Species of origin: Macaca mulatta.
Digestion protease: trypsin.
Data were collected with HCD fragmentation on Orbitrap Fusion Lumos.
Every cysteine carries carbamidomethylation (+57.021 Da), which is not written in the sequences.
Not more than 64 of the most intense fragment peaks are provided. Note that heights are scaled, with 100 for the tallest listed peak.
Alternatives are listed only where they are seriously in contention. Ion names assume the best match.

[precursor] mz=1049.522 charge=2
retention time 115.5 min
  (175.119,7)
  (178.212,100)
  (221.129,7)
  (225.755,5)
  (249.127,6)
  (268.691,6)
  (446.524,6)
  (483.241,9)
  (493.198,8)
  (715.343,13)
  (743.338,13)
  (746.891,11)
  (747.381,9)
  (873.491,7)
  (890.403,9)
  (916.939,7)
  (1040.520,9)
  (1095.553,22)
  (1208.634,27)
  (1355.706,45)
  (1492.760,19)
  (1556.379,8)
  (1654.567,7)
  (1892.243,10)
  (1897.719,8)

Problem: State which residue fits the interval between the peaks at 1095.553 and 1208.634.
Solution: The interval measures 113.081 and matches leucine or isoleucine (L/I), residue mass 113.084.

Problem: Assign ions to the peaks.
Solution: 175.119 (y1) | 483.241 (y4) | 1095.553 (y9) | 1208.634 (y10) | 1355.706 (y11) | 1492.760 (y12) | 746.891 (y12^2) | 493.198 (b4) | 743.338 (b6) | 890.403 (b7) | 916.939 (y15-17^2) | 221.129 (a2) | 715.343 (a6) | 1040.520 (prec-18^2)

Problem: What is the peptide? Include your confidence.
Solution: TFEDLHFLEELQLGHNR, 99%

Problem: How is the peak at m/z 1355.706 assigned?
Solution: mz=1355.706; ion=y11; description=the last 11 residues (FLEELQLGHNR), charge 1+

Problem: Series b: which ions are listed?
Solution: b4, b6 and b7.

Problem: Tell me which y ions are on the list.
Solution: y1, y4, y9, y10, y11 and y12.